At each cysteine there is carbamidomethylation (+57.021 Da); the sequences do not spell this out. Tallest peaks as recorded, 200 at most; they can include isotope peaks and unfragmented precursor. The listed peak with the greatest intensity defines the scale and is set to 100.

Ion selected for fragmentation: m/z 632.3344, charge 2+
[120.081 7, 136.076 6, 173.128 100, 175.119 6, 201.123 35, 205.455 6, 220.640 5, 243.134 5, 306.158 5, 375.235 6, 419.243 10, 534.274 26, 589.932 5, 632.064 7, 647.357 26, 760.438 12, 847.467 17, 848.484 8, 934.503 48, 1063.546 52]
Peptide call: SLESSLIDIMR
Probability: 0.99
Molecular formula: C53H94N14O19S; Calculated mass: 1262.6540 Da; Precursor error: +0.2 ppm; Explained intensity: 87%; Bonds covered: 9 of 10; Protein: Cytoplasmic polyadenylation element-binding protein 4 (CPEB4, Q17RY0); Position in protein: 385-395; Observed mass: 1262.654 Da; Order taken from the database: S1-L2
Fragment ions: 173.128 (a2) | 175.119 (y1) | 201.123 (b2) | 243.134 (internal LE) | 306.158 (y2) | 419.243 (y3) | 534.274 (y4) | 647.357 (y5) | 760.438 (y6) | 847.467 (y7) | 934.503 (y8) | 1063.546 (y9)

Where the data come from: The sample originates from Homo sapiens. Sample conditions: strain: HEK293T; material: cell lysate immunoprecipitate; genotype: overexpression of tagged ZMYND8, ubiquitin and SPOP. Enzyme: trypsin. Acquisition instrument: LTQ Orbitrap Elite. Where isotope peaks gave a fragment's charge, it was converted to its singly charged m/z.